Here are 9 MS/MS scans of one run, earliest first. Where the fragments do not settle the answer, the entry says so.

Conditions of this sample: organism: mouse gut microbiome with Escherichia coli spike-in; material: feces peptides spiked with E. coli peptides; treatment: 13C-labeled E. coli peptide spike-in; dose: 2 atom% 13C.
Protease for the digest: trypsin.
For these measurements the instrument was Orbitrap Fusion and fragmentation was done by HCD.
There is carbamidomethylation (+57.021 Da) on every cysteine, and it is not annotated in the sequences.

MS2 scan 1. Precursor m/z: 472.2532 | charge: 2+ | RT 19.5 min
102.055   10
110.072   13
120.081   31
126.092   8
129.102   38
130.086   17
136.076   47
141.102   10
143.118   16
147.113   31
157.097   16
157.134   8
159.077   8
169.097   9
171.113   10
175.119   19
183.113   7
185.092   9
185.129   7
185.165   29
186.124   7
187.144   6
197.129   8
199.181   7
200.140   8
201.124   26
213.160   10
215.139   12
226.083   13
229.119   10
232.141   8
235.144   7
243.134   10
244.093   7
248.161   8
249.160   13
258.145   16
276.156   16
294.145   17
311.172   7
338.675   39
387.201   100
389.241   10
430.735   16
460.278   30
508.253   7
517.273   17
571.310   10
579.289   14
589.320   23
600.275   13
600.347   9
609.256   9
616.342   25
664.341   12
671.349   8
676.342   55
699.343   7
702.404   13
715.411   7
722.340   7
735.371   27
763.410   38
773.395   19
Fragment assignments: 175.119 = y1 +R | 232.141 = y2 +G | 508.253 = y4 +FE | 579.289 = y5 +A | 676.342 = y6 +P | 338.675 = y6^2 | 773.395 = y7 +P | 387.201 = y7^2 | 171.113 = b2 +VA | 143.118 = a2 | 102.055 = immonium E | 120.081 = immonium F
Candidates, best first:
  VAPPAFEGR (99%)

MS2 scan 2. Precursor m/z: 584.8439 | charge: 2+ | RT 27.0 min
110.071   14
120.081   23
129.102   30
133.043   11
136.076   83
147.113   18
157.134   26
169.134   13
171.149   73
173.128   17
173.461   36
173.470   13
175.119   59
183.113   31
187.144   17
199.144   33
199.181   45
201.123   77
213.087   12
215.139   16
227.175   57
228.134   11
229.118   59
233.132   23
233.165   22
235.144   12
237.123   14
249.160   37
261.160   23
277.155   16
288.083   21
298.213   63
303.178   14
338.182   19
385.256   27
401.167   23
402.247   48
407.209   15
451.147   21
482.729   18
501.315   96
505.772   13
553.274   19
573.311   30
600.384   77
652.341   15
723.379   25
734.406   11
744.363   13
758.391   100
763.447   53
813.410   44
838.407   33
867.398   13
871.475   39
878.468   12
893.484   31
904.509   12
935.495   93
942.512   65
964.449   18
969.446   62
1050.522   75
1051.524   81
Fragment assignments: 175.119 = y1 +R | 573.311 = y6 | 758.391 = y8 +GQ | 871.475 = y9 +I | 942.512 = y10 +A | 227.175 = b2 +IL | 298.213 = b3 +A | 763.447 = b9-H2O | 878.468 = b10-NH3 | 199.181 = a2
Candidates, best first:
  ILAIGQGAGNVR (90%)

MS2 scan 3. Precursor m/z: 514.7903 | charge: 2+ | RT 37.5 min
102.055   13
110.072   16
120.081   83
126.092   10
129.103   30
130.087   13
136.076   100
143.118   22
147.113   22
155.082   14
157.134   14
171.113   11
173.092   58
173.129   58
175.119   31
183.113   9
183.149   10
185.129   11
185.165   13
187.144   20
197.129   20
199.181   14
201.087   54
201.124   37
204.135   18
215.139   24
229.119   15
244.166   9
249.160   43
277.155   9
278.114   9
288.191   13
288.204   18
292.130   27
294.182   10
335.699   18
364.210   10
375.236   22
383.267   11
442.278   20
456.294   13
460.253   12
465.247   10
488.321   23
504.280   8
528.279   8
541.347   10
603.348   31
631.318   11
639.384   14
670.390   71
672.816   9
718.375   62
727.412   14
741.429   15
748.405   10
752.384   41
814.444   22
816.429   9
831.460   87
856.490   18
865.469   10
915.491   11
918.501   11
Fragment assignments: 175.119 = y1 +R | 288.204 = y2 +L | 727.412 = y6 | 364.210 = y6^2 | 814.444 = y7 +S | 915.491 = y8 +T | 215.139 = b2 +IT | 197.129 = b2-H2O | 187.144 = a2
Candidates, best first:
  ITSPLNDLR (90%)

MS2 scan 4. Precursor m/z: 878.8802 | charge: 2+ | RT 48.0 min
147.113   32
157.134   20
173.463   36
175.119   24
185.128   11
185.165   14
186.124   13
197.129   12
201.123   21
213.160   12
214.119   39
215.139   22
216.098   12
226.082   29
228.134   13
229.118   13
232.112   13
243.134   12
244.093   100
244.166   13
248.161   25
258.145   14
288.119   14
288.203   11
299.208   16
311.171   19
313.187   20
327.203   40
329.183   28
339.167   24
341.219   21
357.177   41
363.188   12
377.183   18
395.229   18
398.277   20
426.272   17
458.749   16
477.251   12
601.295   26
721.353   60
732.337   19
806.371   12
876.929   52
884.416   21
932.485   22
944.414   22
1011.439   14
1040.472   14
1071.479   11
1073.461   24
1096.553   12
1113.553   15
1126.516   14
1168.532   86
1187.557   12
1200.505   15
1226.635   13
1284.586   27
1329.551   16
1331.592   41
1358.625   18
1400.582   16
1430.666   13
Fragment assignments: 147.113 = y1 +K | 806.371 = y7 | 1040.472 = y9 +YA | 1200.505 = y10 +C | 1329.551 = y11 +E | 1400.582 = y12 +A | 244.093 = b3 +AGD | 357.177 = b4 +I | 258.145 = y2-H2O | 329.183 = y3-H2O | 226.082 = b3-H2O | 339.167 = b4-H2O | 216.098 = a3
Candidates, best first:
  AGDIAECYADCALAEK (90%)

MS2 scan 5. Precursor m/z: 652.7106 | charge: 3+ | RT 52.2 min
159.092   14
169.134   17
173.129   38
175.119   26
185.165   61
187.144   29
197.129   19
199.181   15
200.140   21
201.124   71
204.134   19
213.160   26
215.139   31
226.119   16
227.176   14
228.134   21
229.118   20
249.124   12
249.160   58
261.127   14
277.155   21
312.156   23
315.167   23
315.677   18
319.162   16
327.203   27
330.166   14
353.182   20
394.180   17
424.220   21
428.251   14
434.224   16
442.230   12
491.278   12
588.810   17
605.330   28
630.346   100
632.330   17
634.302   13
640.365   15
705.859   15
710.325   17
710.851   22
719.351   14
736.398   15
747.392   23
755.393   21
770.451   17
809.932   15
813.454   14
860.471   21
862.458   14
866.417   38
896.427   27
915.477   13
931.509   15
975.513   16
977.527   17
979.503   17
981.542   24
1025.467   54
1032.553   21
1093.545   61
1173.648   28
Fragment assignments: 204.134 = y2 +GK | 434.224 = y4 +TE | 630.346 = y6 +PV | 315.677 = y6^2 | 977.527 = y9 +TFV | 1173.648 = y11 +PV | 201.124 = b2 +LS | 315.167 = b3 +N | 428.251 = b4 +L | 173.129 = a2 | 312.156 = VTE-H2O internal | 330.166 = VTE internal
Candidates, best first:
  LSNLLNKPVTFVPVTEGK (45%)
  LSNLINKPVTFVPVTEGK (45%)
Mass alone cannot separate the I and L versions.

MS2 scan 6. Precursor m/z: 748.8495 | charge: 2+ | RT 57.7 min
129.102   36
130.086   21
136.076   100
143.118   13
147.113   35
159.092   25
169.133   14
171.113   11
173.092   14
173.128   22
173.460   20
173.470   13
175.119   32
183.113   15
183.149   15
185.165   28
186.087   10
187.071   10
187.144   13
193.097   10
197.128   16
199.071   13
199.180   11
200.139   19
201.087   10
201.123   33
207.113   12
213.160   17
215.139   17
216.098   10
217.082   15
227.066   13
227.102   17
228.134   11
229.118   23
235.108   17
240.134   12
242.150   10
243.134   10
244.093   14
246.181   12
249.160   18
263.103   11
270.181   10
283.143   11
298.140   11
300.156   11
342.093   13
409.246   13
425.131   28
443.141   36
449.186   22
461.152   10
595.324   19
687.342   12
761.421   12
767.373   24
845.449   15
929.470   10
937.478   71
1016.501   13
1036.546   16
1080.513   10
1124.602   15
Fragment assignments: 147.113 = y1 +K | 246.181 = y2 +V | 409.246 = y3 +Y | 595.324 = y4 +W | 767.373 = y6 +GD | 937.478 = y8 +GL | 1036.546 = y9 +V | 461.152 = b4 | 129.102 = y1-H2O | 130.086 = y1-NH3 | 227.066 = b2-H2O | 342.093 = b3-H2O | 443.141 = b4-H2O | 217.082 = a2 | 228.134 = GLG internal | 270.181 = VGL internal | 136.076 = immonium Y | 159.092 = immonium W
Candidates, best first:
  EDDTVGLGDWYVK (99%)

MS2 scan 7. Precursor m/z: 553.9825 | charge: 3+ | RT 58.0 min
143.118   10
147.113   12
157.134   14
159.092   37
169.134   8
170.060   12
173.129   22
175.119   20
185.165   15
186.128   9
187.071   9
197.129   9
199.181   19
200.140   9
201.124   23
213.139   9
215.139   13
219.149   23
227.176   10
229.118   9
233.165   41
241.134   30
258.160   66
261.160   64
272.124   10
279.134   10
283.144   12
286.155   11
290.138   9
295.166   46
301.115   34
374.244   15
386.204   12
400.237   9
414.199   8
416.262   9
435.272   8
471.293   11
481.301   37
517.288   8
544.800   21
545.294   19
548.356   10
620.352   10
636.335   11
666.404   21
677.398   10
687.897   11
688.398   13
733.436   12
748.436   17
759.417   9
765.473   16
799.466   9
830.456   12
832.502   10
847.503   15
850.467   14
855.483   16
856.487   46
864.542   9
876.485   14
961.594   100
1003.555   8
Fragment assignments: 175.119 = y1 +R | 416.262 = y4 +VAA | 666.404 = y6 +LH | 765.473 = y7 +V | 864.542 = y8 +V | 961.594 = y9 +P | 481.301 = y9^2 | 687.897 = y13^2 | 286.155 = b2 +WV | 258.160 = a2 | 301.115 = GEN internal | 414.199 = GENL internal | 159.092 = immonium W | 688.398 = y13^2 iso1
Candidates, best first:
  WVGENLPVVLHVAAR (99%)

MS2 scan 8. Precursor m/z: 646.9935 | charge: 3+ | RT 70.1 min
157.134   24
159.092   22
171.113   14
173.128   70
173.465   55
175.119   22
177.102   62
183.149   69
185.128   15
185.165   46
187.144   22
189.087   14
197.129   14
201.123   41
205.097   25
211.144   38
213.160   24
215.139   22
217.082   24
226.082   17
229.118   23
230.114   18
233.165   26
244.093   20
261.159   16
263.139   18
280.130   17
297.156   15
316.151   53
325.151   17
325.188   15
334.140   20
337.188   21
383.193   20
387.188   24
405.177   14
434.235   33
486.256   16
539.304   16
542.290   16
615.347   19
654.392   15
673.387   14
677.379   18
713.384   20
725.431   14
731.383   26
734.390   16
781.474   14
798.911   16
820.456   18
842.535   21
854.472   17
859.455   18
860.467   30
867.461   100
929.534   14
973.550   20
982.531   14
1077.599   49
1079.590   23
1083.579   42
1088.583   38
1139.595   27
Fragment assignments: 677.379 = y6 | 1139.595 = y10 | 734.390 = y13^2 +NTL | 798.911 = y14^2 +E | 244.093 = b2 +EN | 226.082 = b2-H2O | 325.151 = b3-H2O
Candidates, best first:
  ENVENTLGEYLSSLDKK (90%)

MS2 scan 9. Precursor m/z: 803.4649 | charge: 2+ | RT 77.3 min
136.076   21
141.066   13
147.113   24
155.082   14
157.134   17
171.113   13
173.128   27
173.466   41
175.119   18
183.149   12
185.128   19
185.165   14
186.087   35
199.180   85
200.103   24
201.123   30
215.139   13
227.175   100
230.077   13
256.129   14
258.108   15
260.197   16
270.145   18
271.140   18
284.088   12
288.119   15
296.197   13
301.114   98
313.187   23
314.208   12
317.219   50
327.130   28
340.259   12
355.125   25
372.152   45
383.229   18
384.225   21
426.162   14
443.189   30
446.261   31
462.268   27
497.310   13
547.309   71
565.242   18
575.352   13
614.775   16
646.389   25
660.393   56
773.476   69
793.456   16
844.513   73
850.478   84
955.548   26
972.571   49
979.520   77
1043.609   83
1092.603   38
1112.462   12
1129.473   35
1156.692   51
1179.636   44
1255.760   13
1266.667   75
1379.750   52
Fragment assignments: 175.119 = y1 +R | 462.268 = y4 +SSI | 575.352 = y5 +I | 646.389 = y6 +A | 793.456 = y7 +F | 850.478 = y8 +G | 979.520 = y9 +E | 1092.603 = y10 +L | 1179.636 = y11 +S | 1266.667 = y12 +S | 1379.750 = y13 +L | 227.175 = b2 +IL | 340.259 = b3 +L | 199.180 = a2 | 296.197 = LLS-H2O internal | 314.208 = LLS internal
Candidates, best first:
  ILLSSLEGFAISSIR (99%)